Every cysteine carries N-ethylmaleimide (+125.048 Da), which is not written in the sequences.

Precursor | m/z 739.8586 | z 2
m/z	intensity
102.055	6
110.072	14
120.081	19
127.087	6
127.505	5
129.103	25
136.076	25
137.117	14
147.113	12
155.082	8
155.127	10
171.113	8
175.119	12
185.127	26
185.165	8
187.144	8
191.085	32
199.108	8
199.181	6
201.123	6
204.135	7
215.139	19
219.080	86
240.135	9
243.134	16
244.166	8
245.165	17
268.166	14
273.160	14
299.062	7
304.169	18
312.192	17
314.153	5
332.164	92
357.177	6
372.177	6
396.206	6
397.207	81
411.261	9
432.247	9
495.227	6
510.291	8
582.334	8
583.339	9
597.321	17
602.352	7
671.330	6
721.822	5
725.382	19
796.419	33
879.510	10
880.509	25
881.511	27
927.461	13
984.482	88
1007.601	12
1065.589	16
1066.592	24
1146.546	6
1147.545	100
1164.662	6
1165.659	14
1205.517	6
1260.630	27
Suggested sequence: M[Oxidation]ALYGMAQSIPDR[Label:13C(6)15N(4)]
Match probability: 99%
Formula: C56[13C]6H101N13[15N]4O20S2
Monoisotopic mass: 1477.6933 Da
Precursor mass error: +6.3 ppm
Intensity explained: 59%
Bonds covered: 10 of 12
Protein: Sphingosine-1-phosphate lyase (Sply, Q9V7Y2)
Taxon: Drosophila melanogaster
Precursor neutral mass: 1477.703 Da
Annotated peaks:
ion	m/z
immonium Y	136.076
b(2)-CH4SO	155.082
y(1)	185.127
a(2)	191.085
int SI	201.123
b(2)	219.080
b(3)-CH4SO	268.166
a(3)	304.169
b(3)-H2O	314.153
b(3)	332.164
y(3)	397.207
b(4)	495.227
y(4)	510.291
y(5)	597.321
y(6)	725.382
y(7)	796.419
y(8)	927.461
y(9)	984.482
y(10)	1147.545
y(11)	1260.630

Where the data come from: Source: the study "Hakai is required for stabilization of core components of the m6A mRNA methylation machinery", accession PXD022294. The analysed material came from Drosophila melanogaster. S2R+ cells depleted by dsRNA over 6 days, MG132 for 6 h before RIPA lysis; SILAC heavy/light lysates mixed 1:1, in-gel trypsin digestion, C18 StageTips; LC-MS/MS on Q Exactive Plus, MaxQuant quantification. Protein digestion was performed with trypsin. The fragmentation method was HCD, and the measurements were made on Q Exactive Plus.